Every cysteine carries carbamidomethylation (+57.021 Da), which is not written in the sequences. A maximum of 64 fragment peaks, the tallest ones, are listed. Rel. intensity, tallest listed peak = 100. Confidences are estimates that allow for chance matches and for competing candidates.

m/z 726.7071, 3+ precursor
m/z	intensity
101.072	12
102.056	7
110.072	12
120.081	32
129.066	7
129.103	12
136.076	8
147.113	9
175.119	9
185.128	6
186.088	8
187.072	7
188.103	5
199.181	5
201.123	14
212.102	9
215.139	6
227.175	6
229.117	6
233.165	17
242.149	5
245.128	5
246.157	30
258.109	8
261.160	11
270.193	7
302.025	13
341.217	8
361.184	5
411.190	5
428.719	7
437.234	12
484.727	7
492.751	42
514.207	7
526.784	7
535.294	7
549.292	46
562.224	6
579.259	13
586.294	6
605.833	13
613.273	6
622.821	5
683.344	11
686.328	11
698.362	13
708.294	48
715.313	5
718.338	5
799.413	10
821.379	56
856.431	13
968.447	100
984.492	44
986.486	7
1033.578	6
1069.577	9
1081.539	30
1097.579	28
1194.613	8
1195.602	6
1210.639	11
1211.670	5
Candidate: unknown
Precursor neutral mass: 2177.099 Da

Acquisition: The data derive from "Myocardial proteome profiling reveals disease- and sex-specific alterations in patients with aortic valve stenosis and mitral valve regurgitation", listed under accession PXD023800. Taxon: Homo sapiens. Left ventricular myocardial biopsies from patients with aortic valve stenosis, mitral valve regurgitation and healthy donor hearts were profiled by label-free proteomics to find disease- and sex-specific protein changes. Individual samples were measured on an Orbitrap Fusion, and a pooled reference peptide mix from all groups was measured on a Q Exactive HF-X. Sample conditions: run type: pooled QC; method: Q Exactive HF-X, label-free data-dependent acquisition, unfractionated. Cleavage enzyme: trypsin. Tandem mass spectra were obtained by HCD.